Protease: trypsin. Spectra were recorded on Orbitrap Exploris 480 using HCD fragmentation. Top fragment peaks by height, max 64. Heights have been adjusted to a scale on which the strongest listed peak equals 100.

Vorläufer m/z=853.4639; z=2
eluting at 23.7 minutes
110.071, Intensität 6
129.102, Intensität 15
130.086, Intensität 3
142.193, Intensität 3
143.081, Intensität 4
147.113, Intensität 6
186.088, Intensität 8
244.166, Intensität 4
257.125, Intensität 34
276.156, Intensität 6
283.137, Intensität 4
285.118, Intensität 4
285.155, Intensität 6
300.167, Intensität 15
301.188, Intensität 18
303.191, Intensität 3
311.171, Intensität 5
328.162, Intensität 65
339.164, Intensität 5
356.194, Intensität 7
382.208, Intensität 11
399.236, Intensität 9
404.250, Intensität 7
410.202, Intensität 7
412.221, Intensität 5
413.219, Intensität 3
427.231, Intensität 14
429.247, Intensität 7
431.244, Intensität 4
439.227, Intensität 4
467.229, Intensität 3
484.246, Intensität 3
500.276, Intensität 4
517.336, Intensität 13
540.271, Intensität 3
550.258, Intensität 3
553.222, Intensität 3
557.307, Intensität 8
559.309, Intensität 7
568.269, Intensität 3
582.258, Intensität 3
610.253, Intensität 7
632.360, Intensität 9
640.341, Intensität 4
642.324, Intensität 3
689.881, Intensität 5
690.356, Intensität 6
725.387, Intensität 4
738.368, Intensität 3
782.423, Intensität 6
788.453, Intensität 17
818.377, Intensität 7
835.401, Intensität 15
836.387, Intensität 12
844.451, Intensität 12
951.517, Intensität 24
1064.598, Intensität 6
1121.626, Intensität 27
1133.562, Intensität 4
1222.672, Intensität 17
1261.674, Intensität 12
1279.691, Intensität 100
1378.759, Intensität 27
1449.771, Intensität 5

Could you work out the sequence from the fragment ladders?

Given a precursor m/z of 853.4639 and a charge of 2+, the neutral mass equals 1704.913 Da.

y-ion series, C-terminus onward, starting at 19.018 (water plus a proton):
y1 147.113: +128.095 = K
y2 276.156: +129.043 = E
y3 404.250: +128.094 = K
y4 517.336: +113.086 = L/I
y5 632.360: +115.024 = D
y(n) 788.453: +156.093 = a gap (could be R, or G + V, in either order)
y(n) 951.517: +163.064 = Y
y(n) 1064.598: +113.081 = L/I
y(n) 1121.626: +57.028 = G
y(n) 1222.672: +101.046 = T
y(n) 1279.691: +57.019 = G
y(n) 1378.759: +99.068 = V
From: last y ion; to: whole peptide (MH+); difference: 327.16 = an unread stretch

From the N-terminus, the b series, with one proton (1.007) as its origin:
b2 143.081: +142.074 = maybe A + A
b3 257.125: +114.044 = N
b4 328.162: +71.037 = A
b5 427.231: +99.069 = V
b6 484.246: +57.015 = G
b8 642.324: +158.078 = a gap (could be A + S, or G + T, in either order)

Together the steps give <gap 142.074>NAVGTGLY<gap 156.093>DLKEK, with each open stretch written as its mass. Each L may be isoleucine.

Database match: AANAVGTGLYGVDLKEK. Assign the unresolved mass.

142.074 = AA (calculated 142.074)
156.093 = GV (calculated 156.090)
Peptide mass: 1704.905 Da (calculated).

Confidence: 99%
Peak assignments: y1-H2O = 129.10 | y1-NH3 = 130.09 | b2 = 143.08 | y1 = 147.11 | internal-AN = 186.09 | b3 = 257.13 | y2 = 276.16 | internal-NAV = 285.16 | a4 = 300.17 | b4 = 328.16 | internal-ANAV = 356.19 | a5 = 399.24 | y3 = 404.25 | b5-NH3 = 410.20 | b5 = 427.23 | b6-NH3 = 467.23 | b6 = 484.25 | y4 = 517.34 | b7-NH3 = 568.27 | y5 = 632.36 | y12^2+ = 640.34 | b8 = 642.32 | y13^2+ = 689.88 | b9-NH3 = 738.37 | y15^2+ = 782.42 | y7 = 788.45 | p-H2O^2+ = 844.45 | y8 = 951.52 | y9 = 1064.60 | y10 = 1121.63 | y11 = 1222.67 | y12-H2O = 1261.67 | y12 = 1279.69 | y13 = 1378.76